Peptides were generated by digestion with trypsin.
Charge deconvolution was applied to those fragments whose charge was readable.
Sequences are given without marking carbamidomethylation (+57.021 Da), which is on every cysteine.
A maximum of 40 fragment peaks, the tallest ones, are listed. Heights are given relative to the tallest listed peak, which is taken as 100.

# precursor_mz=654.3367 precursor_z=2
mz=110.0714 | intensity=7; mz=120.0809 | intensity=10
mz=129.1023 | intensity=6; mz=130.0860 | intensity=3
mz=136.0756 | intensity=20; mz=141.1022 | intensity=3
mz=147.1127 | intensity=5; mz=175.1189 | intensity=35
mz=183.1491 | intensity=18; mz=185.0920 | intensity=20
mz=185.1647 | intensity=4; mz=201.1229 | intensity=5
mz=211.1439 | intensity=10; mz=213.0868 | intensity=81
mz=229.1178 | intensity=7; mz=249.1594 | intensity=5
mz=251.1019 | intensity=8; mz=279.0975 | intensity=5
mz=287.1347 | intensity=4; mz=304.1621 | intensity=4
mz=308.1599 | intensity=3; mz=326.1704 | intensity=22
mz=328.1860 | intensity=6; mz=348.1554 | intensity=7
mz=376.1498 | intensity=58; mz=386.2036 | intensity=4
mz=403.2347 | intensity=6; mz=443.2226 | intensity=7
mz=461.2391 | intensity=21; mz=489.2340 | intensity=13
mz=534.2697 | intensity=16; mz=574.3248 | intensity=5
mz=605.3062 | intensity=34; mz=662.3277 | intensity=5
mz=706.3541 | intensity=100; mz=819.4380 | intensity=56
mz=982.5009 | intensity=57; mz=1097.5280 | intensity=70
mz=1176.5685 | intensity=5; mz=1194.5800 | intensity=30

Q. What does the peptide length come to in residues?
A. Its length is 11 residues.

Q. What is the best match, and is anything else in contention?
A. LPDYLTAMVER
Assignment confidence: 99%

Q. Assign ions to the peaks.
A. 136.0756 (Y immonium), 175.1189 (y1), 183.1491 (a2), 185.0920 (PD-28 internal), 201.1229 (VE-28 internal), 211.1439 (b2), 213.0868 (PD internal), 229.1178 (VE internal), 251.1019 (DY-28 internal), 279.0975 (DY internal), 287.1347 (y2-17), 304.1621 (y2), 308.1599 (b3-18), 326.1704 (b3), 376.1498 (PDY internal), 386.2036 (y3-17), 461.2391 (a4), 489.2340 (b4), 534.2697 (y4), 605.3062 (y5), 706.3541 (y6), 819.4380 (y7), 982.5009 (y8), 1097.5280 (y9), 1176.5685 (y10-18), 1194.5800 (y10)